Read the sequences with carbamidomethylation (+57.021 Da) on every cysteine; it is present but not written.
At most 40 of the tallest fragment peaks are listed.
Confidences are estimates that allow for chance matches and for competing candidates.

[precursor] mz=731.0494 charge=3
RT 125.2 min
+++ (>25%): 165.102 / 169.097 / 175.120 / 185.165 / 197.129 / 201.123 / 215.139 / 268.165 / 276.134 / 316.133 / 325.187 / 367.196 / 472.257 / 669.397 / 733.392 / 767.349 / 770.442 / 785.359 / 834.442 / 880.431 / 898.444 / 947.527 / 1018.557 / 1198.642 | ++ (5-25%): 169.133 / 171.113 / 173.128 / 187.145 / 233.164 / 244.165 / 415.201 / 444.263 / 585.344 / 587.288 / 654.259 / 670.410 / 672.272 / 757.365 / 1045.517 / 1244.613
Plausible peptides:
#1 EYGHQGIIFQAITPAM[Oxidation]VATK - very likely, 90%
PTMs: oxidation on M16; Chemical formula: C99H155N25O29S; Monoisotopic mass: 2190.1143 Da; Precursor mass error: +5.5 ppm; Explained intensity: 69%; Organism: Caenorhabditis elegans; Observed mass: 2190.126 Da; Order not shown by the fragments: E1-G6, P14-K20
Assigned peaks: 733.392 [y7], 785.359 [b7], 834.442 [y8], 898.444 [b8], 669.397 [y7-CH4SO], 169.097 [internal-PA], 276.134 [internal-FQ], 880.431 [b8-H2O], 770.442 [y8-CH4SO], 367.196 [y7++], 767.349 [b7-H2O], 201.123 [y4-NH3++], 215.139 [internal-IT], 316.133 [internal-PAM[Oxidation]], 947.527 [y9], 1018.557 [y10], 197.129 [internal-IT-H2O], 672.272 [b6], 654.259 [b6-H2O], 587.288 [b10++], 1045.517 [b9], 187.145 [internal-IT-CO], 1244.613 [b11], 757.365 [a7], 415.201 [internal-PAM[Oxidation]V], 171.113 [internal-GI]

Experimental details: Species in the dataset: Caenorhabditis elegans and Homo sapiens. The protein sample was treated with trypsin for digestion. Acquisition: HCD on Q Exactive HF.